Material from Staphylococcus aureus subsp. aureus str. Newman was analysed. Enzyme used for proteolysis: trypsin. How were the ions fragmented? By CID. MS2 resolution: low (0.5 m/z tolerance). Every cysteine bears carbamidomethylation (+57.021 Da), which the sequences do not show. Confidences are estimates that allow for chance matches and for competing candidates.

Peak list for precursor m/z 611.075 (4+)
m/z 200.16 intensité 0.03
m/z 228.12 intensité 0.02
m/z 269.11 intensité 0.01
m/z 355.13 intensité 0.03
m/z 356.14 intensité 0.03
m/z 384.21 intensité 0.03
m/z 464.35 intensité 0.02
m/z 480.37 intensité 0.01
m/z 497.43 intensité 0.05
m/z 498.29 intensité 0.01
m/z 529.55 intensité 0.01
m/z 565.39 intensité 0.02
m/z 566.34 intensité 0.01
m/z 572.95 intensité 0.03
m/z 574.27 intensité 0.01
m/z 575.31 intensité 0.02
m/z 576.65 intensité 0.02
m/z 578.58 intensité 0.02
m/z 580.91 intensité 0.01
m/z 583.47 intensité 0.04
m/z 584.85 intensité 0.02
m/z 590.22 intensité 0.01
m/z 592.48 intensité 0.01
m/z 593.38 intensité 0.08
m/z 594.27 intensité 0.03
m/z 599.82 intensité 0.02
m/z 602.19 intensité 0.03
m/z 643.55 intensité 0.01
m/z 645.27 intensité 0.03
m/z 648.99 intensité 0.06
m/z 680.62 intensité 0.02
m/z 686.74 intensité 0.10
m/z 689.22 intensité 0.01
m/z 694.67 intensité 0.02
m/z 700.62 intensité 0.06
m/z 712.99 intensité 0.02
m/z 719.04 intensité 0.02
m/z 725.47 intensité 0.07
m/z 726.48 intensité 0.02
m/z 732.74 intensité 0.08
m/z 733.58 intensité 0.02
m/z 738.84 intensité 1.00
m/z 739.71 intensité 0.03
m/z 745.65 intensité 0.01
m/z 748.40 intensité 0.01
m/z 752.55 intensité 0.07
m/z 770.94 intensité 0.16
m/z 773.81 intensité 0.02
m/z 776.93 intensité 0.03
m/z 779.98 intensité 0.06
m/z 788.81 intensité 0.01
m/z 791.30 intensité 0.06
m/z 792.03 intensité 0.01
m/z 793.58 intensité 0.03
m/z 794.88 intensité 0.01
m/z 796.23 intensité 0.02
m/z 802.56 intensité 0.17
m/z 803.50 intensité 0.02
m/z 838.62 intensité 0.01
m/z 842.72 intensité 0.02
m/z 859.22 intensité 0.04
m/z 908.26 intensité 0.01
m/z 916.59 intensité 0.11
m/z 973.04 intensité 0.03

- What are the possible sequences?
  1. NIDGSK[Label:13C(6)15N(2)]DISDVTK[Label:13C(6)15N(2)]DVIDILDHL	near certain

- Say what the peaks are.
    384.21 y3
  497.43 y4
  498.29 y4+i
  725.47 y6
  726.48 y6+i
  738.84 y20^3
  752.55 y13^2
  802.56 b15^2
  859.22 b16^2
  916.59 b17^2
  973.04 b18^2

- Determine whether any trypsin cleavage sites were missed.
  None were missed.